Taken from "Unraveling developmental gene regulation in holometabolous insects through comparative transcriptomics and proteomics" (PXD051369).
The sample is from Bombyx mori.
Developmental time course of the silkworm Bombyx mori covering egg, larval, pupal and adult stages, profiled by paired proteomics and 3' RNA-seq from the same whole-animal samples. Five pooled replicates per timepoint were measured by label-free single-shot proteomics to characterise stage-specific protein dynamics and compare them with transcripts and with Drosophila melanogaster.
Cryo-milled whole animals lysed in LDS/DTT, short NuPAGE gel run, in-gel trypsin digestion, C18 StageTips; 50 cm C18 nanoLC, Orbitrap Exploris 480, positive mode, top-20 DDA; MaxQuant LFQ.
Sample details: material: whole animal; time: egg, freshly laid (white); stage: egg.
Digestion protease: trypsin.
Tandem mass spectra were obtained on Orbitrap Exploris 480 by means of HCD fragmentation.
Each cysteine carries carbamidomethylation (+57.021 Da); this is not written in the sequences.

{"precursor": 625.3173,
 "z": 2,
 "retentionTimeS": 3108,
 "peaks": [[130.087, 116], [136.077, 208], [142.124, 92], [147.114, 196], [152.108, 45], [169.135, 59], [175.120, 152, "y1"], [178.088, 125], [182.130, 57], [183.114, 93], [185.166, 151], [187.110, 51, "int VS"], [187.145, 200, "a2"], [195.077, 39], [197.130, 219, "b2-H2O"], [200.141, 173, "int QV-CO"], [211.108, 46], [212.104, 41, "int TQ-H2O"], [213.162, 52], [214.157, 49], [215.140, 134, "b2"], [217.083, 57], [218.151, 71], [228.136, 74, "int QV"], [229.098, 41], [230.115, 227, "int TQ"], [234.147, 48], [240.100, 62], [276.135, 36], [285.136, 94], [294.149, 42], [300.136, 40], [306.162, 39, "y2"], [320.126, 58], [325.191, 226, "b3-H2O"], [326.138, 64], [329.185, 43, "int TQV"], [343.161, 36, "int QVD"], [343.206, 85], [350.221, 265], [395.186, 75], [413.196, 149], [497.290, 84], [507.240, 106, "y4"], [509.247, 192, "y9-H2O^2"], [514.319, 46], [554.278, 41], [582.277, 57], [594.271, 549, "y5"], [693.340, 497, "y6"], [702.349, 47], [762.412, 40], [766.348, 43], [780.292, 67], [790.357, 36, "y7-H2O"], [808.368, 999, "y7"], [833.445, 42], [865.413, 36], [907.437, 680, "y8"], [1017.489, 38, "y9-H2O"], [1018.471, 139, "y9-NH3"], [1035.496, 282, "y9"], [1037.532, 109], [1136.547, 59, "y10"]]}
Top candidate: LTQVDVSSNMR (confidence 0.99)
Mods: none
Elemental formula: C50H88N16O19S
Mass error: +5.4 ppm
Bonds covered: 9 of 10
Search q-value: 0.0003
Observed mass: 1248.620 Da
Order not shown by the fragments: S8-N9